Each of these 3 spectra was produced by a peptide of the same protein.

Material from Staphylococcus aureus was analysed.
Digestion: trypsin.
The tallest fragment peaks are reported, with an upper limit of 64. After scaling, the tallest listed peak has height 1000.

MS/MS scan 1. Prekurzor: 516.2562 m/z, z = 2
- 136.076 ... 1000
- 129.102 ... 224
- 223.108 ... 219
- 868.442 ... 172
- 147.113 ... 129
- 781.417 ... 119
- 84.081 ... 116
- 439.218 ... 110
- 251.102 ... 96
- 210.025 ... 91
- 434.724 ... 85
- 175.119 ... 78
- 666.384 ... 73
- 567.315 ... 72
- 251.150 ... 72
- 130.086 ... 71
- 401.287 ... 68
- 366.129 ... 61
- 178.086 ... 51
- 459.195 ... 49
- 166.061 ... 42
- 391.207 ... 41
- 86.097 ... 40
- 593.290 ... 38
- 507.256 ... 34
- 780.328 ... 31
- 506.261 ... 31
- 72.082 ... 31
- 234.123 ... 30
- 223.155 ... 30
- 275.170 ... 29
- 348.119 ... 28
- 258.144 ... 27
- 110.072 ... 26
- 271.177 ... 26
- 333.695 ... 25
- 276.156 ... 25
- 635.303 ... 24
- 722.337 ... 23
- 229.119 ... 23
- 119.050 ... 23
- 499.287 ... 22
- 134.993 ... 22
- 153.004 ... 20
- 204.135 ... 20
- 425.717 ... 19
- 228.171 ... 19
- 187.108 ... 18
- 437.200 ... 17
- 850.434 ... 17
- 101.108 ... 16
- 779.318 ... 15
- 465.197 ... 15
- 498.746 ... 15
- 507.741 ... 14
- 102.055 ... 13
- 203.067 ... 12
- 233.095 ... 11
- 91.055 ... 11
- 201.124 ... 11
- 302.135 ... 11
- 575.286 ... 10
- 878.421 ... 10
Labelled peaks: 147.113 (y1 +K), 276.156 (y2 +E), 439.218 (y3 +Y), 567.315 (y4 +K), 666.384 (y5 +V), 333.695 (y5 2+), 781.417 (y6 +D), 391.207 (y6 2+), 868.442 (y7 +S), 434.724 (y7 2+), 251.102 (b2 +YS), 366.129 (b3 +D), 465.197 (b4 +V), 593.290 (b5 +K), 129.102 (y1-H2O), 130.086 (y1-NH3), 258.144 (y2-H2O), 850.434 (y7-H2O), 425.717 (y7-H2O 2+), 233.095 (b2-H2O), 348.119 (b3-H2O), 575.286 (b5-H2O), 223.108 (a2), 437.200 (a4), 507.256 (prec-H2O 2+), 507.741 (prec-NH3 2+), 203.067 (int SD), 228.171 (int VK), 302.135 (int SDV), 506.261 (int DVKY), 72.082 (imm(V)), 84.081 (imm(K-NH3)), 101.108 (imm(K)), 102.055 (imm(E)), 136.076 (imm(Y))
Matches:
#1 YSDVKYEK [99%]

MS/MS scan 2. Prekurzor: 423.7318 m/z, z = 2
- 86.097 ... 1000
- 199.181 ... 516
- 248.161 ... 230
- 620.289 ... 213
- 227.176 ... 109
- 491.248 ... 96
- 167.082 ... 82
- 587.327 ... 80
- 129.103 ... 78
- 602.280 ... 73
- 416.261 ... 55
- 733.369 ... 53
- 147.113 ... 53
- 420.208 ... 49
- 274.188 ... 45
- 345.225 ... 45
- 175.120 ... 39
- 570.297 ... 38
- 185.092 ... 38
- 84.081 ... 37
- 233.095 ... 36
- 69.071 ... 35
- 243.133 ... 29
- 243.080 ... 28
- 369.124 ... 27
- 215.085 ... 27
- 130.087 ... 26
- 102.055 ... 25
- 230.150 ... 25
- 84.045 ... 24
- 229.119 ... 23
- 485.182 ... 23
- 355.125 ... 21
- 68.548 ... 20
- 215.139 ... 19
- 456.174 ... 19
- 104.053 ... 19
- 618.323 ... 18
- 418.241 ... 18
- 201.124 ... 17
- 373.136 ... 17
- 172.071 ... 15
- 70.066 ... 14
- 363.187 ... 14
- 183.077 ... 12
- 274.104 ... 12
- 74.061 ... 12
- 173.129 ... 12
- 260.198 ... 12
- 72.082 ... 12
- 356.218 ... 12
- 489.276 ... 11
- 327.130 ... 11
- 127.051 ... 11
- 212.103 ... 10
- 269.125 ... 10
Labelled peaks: 147.113 (y1 +K), 248.161 (y2 +T), 363.187 (y3 +D), 420.208 (y4 +G), 491.248 (y5 +A), 620.289 (y6 +E), 733.369 (y7 +I), 227.176 (b2 +II), 356.218 (b3 +E), 129.103 (y1-H2O), 130.087 (y1-NH3), 230.150 (y2-H2O), 602.280 (y6-H2O), 199.181 (a2), 215.139 (int IE-CO), 243.133 (int IE), 274.104 (int GDT), 373.136 (int EAGD), 74.061 (imm(T)), 84.045 (imm(E-H2O)), 84.081 (imm(K-NH3)), 86.097 (imm(L/I)), 102.055 (imm(E))
Matches:
#1 IIEAGDTK [99%]

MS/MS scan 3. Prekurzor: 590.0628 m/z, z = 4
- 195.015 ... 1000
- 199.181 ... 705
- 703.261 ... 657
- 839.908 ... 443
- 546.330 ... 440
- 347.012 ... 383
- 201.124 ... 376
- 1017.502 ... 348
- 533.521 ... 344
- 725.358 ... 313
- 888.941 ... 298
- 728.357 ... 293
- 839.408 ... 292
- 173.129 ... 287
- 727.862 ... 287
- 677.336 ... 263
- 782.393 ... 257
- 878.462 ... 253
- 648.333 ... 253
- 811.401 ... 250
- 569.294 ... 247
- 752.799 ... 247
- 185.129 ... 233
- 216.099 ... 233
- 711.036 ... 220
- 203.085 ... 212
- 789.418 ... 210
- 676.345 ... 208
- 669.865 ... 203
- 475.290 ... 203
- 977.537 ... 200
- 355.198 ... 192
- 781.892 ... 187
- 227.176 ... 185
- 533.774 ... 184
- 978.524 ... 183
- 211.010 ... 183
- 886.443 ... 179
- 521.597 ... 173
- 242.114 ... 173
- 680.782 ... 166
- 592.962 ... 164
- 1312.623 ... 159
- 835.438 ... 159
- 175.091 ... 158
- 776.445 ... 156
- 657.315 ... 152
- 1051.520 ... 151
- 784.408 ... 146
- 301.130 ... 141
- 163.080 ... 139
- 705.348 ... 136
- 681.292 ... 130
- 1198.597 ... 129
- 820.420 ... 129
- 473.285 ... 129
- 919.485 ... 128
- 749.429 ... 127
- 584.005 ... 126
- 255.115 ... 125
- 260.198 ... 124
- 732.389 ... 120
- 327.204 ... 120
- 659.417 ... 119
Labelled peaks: 835.438 (y7), 1051.520 (y9 +TD), 1198.597 (y10 +F), 1312.623 (y11 +N), 725.358 (y12 2+ +H), 781.892 (y13 2+ +I), 521.597 (y13 3+), 839.408 (y14 2+ +D), 888.941 (y15 2+ +V), 592.962 (y15 3+), 1017.502 (y18 2+ +GSL), 711.036 (y19 3+ +P), 533.521 (y19 4+), 227.176 (b2 +LL), 199.181 (a2), 242.114 (int PGS), 355.198 (int LPGS), 569.294 (int PGSLVD), 533.774 (y19 4+ 13C), 782.393 (y13 2+ 13C), 839.908 (y14 2+ 13C)
Matches:
#1 LLPGSLVDIHNFTDANREAFK [99%]

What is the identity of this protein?
DNA-directed RNA polymerase subunit beta' (rpoC, P60284).

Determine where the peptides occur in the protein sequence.
IIEAGDTK (1084-1091), LLPGSLVDIHNFTDANREAFK (1092-1112), YSDVKYEK (1184-1191).

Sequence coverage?
Together they cover 37 out of 1207 residues (3%).